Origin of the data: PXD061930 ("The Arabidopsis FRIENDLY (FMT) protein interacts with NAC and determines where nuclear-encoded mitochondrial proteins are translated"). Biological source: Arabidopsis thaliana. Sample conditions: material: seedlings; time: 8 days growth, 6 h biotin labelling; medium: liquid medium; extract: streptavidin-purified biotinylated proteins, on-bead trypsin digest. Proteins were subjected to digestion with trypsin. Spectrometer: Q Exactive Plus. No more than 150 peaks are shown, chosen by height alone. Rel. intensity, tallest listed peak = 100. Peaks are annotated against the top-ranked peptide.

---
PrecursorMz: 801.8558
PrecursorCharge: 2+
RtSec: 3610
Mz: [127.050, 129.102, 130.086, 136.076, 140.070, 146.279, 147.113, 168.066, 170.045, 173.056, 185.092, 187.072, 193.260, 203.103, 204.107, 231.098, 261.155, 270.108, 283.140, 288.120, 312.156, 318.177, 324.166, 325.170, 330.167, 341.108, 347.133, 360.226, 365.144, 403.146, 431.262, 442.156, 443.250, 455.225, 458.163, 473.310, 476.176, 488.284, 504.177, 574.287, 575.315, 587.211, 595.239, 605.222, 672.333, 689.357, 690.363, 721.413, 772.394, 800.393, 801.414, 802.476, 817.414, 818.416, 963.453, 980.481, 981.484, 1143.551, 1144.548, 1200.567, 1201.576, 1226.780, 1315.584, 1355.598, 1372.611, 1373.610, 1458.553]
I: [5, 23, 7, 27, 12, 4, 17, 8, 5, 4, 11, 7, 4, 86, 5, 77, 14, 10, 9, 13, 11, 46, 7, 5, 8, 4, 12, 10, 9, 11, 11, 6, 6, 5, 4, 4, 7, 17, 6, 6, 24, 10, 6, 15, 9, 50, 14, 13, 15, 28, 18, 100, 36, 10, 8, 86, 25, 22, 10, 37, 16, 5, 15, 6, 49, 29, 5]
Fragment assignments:
- 147.113: y1
- 261.155: y2
- 318.177: y3
- 431.262: y4
- 488.284: y5
- 575.315: y6
- 689.357: y7
- 817.414: y8
- 980.481: y9
- 1143.551: y10
- 1200.567: y11
- 1315.584: y12
- 1372.611: y13
- 231.098: b2
- 288.120: b3
- 403.146: b4
- 129.102: y1-H2O
- 130.086: y1-NH3
- 672.333: y7-NH3
- 963.453: y9-NH3
- 1355.598: y13-NH3
- 270.108: b3-H2O
- 442.156: b5-H2O
- 605.222: b6-H2O
- 203.103: a2
- 173.056: GN[Deamidated] internal
- 187.072: EG internal
- 136.076: imm. Y
- 204.107: a2 iso1
- 690.363: y7 iso1
- 818.416: y8 iso1
- 981.484: y9 iso1
- 1144.548: y10 iso1
- 1201.576: y11 iso1
- 1373.610: y13 iso1
Hits:
1. TEGN[Deamidated]GYYQNSGIGNK (almost certain, 99%)
Modifications: deamidation on N4; Mass error: +0.8 ppm; Share of listed intensity explained: 70%; Backbone bonds with an ion: 13 of 14; Neutral mass: 1601.697 Da